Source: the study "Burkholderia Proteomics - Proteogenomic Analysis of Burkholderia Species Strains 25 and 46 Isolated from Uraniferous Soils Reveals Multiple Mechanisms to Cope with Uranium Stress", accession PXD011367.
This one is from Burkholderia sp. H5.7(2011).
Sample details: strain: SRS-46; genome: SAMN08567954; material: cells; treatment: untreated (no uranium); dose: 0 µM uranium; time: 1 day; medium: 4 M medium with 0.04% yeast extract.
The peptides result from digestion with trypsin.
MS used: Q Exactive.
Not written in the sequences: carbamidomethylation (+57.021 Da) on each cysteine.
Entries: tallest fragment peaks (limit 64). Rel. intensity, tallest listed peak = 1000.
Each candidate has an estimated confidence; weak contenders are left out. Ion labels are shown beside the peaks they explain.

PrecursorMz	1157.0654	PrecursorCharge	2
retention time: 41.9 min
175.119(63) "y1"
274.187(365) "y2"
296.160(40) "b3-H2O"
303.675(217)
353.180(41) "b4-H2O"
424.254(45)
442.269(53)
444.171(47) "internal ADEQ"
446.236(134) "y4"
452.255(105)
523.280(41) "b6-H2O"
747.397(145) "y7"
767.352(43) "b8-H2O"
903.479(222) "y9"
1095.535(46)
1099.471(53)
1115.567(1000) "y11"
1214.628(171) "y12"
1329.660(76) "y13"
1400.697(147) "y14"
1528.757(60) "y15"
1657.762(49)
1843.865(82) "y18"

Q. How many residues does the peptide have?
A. 23 residues in total.

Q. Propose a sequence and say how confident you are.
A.
* EALGVADEQADVPDGVTTVGDVR, 99%